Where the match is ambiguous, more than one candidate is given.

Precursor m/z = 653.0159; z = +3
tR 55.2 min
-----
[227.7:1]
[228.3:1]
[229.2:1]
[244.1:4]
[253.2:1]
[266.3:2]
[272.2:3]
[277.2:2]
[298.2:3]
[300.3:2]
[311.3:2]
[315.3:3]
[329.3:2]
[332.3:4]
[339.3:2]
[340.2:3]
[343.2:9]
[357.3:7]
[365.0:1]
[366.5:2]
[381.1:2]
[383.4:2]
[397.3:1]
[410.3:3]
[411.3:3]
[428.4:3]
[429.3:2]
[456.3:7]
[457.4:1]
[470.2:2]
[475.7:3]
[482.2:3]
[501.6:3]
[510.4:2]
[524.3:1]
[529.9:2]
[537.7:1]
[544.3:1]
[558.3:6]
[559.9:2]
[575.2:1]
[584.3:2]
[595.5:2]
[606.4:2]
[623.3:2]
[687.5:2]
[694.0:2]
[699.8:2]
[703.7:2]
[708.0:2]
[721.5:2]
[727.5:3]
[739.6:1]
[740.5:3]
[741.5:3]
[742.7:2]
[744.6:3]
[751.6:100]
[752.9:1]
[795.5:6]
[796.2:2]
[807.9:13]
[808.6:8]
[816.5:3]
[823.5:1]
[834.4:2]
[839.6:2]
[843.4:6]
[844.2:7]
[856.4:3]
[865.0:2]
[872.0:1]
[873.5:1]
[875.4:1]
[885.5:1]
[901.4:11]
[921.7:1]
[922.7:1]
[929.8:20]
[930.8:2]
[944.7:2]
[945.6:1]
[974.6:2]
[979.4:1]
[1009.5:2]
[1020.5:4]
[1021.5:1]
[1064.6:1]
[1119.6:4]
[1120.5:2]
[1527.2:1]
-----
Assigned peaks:
m/z 244.1: a3+
m/z 272.2: b3+
m/z 332.3: y2+
m/z 343.2: b4+
m/z 456.3: b5+
m/z 457.4: b5+ M+1
m/z 558.3: y4+
m/z 744.6: y6+
m/z 751.6: y13++
m/z 807.9: y14++
m/z 843.4: y15++
m/z 856.4: y7-NH3+
m/z 901.4: y16++
m/z 929.8: y17++
m/z 1020.5: y8+
m/z 1021.5: y8+ M+1
m/z 1119.6: y9+
m/z 1120.5: y9+ M+1
What it could be:
1. VGDAIPSVVVFEGEPEK[Carbamidomethyl]K | 0.65
2. VGDAIPSVVVFEGEPEKK[Carbamidomethyl] | 0.05
3. other | 0.30
Neutral mass: 1956.026 Da

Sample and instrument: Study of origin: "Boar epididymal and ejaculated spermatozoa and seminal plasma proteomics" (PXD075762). Taxon: Sus scrofa domesticus. Sample details: strain: Pietrain; material: ejaculated spermatozoa; health: mature fertile; fraction: gel band 17; extract: SDS extraction, SDS-PAGE in-gel tryptic digest. Digestion was done with trypsin. The instrument in this experiment was LTQ Orbitrap Velos; ions were fragmented by CID. Fragments were measured at unit resolution, so match them within 0.5 m/z.